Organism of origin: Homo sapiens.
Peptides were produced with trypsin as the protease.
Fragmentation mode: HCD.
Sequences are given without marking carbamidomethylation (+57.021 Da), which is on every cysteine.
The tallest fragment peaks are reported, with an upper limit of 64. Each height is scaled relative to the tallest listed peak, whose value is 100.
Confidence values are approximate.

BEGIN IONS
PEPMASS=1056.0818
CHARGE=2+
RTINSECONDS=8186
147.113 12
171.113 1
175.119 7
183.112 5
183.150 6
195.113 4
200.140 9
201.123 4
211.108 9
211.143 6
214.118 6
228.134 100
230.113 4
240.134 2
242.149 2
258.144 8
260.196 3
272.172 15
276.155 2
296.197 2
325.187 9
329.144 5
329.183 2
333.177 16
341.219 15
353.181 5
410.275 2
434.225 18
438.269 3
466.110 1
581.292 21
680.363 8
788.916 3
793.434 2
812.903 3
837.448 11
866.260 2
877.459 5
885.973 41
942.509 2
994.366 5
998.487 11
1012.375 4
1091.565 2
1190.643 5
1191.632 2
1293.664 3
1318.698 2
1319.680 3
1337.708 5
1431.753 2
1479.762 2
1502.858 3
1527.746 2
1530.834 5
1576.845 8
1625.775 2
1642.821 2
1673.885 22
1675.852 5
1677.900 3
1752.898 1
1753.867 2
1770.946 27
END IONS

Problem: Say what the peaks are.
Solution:
mz,ion
147.113,y1
183.150,int. IP-CO
195.113,int. PP
200.140,a2
211.108,b2-NH3
211.143,int. IP
214.118,int. VN
228.134,b2
258.144,y2-H2O
276.155,y2
325.187,int. NIP
333.177,y3
341.219,b3
410.275,a4
434.225,y4
438.269,b4
581.292,y5
680.363,y6
788.916,y14++
793.434,y7
837.448,y15++
877.459,y16-NH3++
885.973,y16++
942.509,y17++
1293.664,y11
1318.698,b12
1479.762,y13
1502.858,a14
1530.834,b14
1576.845,y14
1673.885,y15
1677.900,b15
1752.898,y16-H2O
1770.946,y16

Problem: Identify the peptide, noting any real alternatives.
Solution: INIPPPSVNRTEIVFTGEK
Certainty: confident, 99%

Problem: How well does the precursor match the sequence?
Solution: The mass error is +3.2 ppm, as the calculated m/z is 1056.0784.

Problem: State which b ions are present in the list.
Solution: b2, b3, b4, b12, b14 and b15.